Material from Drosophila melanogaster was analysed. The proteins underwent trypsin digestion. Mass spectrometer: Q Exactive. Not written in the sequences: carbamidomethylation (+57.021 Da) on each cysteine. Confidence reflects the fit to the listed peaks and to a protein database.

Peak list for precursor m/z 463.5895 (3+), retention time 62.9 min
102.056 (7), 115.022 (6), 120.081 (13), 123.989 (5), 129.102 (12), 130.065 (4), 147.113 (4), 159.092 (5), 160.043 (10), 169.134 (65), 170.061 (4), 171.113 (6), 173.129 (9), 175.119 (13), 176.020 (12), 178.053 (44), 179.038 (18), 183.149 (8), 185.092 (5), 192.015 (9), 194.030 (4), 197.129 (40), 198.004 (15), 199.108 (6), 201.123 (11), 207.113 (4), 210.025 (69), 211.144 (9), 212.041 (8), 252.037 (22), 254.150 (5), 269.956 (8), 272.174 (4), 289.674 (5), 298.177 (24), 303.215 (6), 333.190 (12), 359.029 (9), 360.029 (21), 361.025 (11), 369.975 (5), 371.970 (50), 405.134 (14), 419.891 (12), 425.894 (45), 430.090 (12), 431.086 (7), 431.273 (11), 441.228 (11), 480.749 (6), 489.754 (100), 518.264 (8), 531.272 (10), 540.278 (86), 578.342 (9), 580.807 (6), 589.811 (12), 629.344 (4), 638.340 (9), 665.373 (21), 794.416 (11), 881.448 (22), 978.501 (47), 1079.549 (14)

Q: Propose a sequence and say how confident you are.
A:
* IPVTPSESFQKR, probability 99%

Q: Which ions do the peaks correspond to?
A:
175.119: y1
303.215: y2
431.273: y3
578.342: y4
289.674: y4²⁺
665.373: y5
333.190: y5²⁺
794.416: y6
881.448: y7
441.228: y7²⁺
978.501: y8
489.754: y8²⁺
1079.549: y9
540.278: y9²⁺
589.811: y10²⁺
638.340: y11²⁺
425.894: y11³⁺
211.144: b2
480.749: y8-H2O²⁺
531.272: y9-H2O²⁺
580.807: y10-H2O²⁺
183.149: a2
169.134: int(PV-CO)
171.113: int(TP-CO)
173.129: int(VT-CO)
185.092: int(PS)
197.129: int(PV)
199.108: int(TP)
201.123: int(VT)
298.177: int(PVT)
102.056: Imm-E
120.081: Imm-F